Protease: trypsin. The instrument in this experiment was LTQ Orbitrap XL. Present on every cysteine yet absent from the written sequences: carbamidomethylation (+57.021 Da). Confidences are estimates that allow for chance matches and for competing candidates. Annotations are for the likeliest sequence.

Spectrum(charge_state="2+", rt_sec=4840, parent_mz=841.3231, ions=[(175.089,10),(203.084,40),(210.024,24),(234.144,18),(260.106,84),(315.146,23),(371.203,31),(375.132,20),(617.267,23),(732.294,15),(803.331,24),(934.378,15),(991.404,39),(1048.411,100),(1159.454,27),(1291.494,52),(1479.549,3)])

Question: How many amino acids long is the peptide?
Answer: Peptide length = 16 residues.

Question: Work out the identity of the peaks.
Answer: {"y2 +SK": 234.14, "y3 +H": 371.20, "y5 +MD": 617.27, "y6 +D": 732.29, "y7 +A": 803.33, "y8 +M": 934.38, "y9 +G": 991.40, "y10 +G": 1048.41, "y12 +DQ": 1291.49, "y14 +GM": 1479.55, "b2 +MA": 203.08, "b3 +G": 260.11, "y11-NH3": 1159.45, "a2": 175.09, "internal MDQ": 375.13}

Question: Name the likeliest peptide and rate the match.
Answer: MAGMDQGGMADMDHSK
Certainty: almost certain
Could also be: none found

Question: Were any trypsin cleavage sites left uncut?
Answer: Count: 0.